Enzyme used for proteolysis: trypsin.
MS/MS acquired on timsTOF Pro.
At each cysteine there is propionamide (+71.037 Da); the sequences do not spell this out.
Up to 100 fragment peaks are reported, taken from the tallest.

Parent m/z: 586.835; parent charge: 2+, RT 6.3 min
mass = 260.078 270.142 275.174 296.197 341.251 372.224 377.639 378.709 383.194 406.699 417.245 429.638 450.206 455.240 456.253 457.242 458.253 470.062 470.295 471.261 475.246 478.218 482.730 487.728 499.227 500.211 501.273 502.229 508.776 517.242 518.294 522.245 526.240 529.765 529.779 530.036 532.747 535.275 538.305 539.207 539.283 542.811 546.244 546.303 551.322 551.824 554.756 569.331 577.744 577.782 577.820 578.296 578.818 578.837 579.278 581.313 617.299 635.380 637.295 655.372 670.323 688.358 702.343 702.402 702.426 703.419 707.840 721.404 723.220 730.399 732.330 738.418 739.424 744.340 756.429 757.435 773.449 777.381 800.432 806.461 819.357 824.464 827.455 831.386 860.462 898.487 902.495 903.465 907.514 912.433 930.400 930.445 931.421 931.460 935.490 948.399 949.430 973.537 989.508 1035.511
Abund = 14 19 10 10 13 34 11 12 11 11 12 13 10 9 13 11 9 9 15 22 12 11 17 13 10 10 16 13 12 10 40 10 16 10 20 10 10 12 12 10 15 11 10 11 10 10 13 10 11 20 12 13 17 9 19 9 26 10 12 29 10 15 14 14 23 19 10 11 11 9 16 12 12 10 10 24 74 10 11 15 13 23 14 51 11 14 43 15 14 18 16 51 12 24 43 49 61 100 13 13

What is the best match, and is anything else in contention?
  AKAEAALTAAQK - 99%

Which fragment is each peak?
y2 (275.174), y4 (417.245), y5 (518.294), y7 (702.426), y8 (773.449), y9 (902.495), y10 (973.537), y11²⁺ (551.322), b5 (471.261), b7 (655.372), b8 (756.429), b8²⁺ (378.709), b9 (827.455), b10 (898.487), y5-NH3 (501.273), y11-NH3²⁺ (542.811), b4-NH3 (383.194), b8-H2O (738.418), precursor-H2O²⁺ (577.820), y11²⁺ 13C (551.824)

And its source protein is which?
Junctophilin-3 (JPH3, Q8WXH2), residues 393 to 404.

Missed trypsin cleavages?
Missed sites: 1, after K2.